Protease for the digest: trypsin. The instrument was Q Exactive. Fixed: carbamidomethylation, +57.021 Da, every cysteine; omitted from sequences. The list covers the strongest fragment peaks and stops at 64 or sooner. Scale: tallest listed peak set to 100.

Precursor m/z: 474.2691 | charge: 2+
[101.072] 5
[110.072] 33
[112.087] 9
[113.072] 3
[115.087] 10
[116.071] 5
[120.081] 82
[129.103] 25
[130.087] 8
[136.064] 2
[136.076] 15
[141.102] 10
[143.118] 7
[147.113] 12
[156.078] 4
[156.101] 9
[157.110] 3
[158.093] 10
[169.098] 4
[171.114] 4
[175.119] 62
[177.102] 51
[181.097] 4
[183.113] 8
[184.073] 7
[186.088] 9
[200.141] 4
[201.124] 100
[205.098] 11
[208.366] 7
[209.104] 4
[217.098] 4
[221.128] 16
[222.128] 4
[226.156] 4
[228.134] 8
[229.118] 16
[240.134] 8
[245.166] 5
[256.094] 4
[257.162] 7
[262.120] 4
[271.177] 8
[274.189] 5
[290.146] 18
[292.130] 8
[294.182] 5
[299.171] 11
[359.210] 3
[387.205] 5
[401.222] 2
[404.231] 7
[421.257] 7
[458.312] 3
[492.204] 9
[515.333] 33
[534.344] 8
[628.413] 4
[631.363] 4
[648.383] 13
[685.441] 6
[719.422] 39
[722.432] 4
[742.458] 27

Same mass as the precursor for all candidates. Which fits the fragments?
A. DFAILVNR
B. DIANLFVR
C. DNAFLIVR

DIANLFVR, option B.

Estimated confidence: high, 99%
Marked peaks:
m/z 201.124: a(2)
m/z 120.081: Imm-F
m/z 175.119: y(1)
m/z 719.422: y(6)
m/z 229.118: b(2)
m/z 648.383: y(5)
m/z 299.171: int IAN
m/z 158.093: y(1)-NH3
m/z 112.087: Imm-R-NH3
m/z 186.088: int AN
m/z 228.134: int NL
m/z 534.344: y(4)
m/z 404.231: y(3)-NH3
m/z 257.162: y(2)-NH3
m/z 421.257: y(3)
m/z 274.189: y(2)
m/z 200.141: int NL-CO
m/z 631.363: y(5)-NH3
m/z 157.110: y(1)-H2O